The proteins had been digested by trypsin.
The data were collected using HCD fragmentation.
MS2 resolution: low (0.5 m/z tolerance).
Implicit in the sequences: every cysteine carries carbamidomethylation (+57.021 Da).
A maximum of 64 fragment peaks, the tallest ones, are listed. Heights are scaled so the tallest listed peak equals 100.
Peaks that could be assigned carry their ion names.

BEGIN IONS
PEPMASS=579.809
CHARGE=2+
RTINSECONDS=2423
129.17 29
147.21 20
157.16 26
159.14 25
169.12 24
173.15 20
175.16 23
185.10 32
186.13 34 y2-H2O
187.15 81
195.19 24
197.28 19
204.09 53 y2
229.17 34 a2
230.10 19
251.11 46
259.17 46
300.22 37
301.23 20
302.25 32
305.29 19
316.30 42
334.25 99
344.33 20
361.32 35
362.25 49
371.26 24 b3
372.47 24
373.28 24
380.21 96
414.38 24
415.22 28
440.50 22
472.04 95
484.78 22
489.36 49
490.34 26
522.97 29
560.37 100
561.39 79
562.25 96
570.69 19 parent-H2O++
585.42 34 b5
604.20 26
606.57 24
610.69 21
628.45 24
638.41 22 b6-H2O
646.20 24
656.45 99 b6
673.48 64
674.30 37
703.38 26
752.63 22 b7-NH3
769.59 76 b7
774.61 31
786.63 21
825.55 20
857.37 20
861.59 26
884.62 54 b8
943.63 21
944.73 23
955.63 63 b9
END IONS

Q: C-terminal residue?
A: A = alanine.

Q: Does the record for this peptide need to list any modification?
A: None.

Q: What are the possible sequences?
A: KQNTLALDANA
Probability: 0.99
Other candidates: none

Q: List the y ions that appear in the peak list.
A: y2.

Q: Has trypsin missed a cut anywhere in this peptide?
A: 1, on the C-terminal side of K1.